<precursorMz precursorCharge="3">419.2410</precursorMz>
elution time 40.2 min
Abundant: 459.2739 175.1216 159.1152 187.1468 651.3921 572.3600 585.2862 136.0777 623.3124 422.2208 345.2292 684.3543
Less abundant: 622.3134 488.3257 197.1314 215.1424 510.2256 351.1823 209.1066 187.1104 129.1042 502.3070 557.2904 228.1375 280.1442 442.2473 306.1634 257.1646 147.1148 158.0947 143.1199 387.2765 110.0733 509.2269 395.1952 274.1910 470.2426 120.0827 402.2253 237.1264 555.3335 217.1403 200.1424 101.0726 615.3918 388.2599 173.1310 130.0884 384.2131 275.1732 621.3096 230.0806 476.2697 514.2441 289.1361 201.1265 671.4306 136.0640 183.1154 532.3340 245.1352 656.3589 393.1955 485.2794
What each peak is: y1 = 175.12; y2 = 274.19; y3 = 345.23; y4 = 459.27; y5 = 572.36; y6 = 671.43; b2 = 209.11; b3 = 280.14; b4 = 351.18; b5 = 422.22; b6 = 585.29; b7 = 684.35; y1-NH3 = 158.09; y2-NH3 = 257.16; y4-NH3 = 442.25; y5-NH3 = 555.33; a6 = 557.29; a7 = 656.36; internal-LN-CO = 200.14; internal-LN = 228.14; immonium H = 110.07; immonium Y = 136.08
Best match: AHAAAYVLNAVR - very high, 99%
Modifications: none
Chemical formula: C56H90N18O15
Monoisotopic mass: 1254.6833 Da
Matched intensity: 49%
Backbone bonds with an ion: 10 of 11
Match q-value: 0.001
Organism: Brochothrix thermosphacta
Observed mass: 1254.701 Da
Order not shown by the fragments: A1-H2

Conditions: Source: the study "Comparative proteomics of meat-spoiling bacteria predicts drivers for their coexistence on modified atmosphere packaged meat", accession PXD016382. Conditions of this sample: material: bacterial cells; medium: meat simulation medium; time: exponential growth phase. Proteolysis: trypsin. Measured on Q Exactive HF-X (HCD).